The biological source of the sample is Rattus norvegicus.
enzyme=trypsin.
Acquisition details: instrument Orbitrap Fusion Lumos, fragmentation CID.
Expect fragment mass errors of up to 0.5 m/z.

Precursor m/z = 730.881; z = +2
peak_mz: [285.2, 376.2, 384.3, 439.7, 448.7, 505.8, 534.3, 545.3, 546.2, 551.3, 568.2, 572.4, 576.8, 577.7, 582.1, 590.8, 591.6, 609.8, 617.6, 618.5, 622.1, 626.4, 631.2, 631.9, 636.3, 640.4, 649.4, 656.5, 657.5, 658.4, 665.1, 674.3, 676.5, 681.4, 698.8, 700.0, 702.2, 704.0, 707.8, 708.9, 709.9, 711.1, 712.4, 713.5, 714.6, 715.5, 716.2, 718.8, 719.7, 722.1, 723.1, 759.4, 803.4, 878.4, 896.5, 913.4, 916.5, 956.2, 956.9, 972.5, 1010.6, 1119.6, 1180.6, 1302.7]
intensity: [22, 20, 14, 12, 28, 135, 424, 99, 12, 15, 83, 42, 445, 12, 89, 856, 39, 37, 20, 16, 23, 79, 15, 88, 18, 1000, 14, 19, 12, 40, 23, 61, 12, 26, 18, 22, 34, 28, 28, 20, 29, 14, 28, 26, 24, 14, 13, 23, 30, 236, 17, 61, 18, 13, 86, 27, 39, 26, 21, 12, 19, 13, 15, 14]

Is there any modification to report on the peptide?
Yes - a TMT 6/10/11-plex tag on the N-terminus.

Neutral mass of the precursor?
Result 1459.747 Da; calc: (m/z − 1.00728) × 2.

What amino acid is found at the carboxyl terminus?
Tyrosine, written Y.

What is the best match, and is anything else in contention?
[TMT6plex]-AEDITHNGIVY, almost certain, 99%

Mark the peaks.
mz,ion
702.2,y6
916.5,y8
545.3,b3
658.4,b4
759.4,b5
896.5,b6
448.7,b6++
505.8,b7++
534.3,b8++
1180.6,b9
590.8,b9++
376.2,y3-H2O
640.4,b4-H2O or b10++
722.1,prec-H2O++
546.2,b3 iso1

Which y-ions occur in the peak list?
y6 and y8.

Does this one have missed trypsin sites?
No site was missed.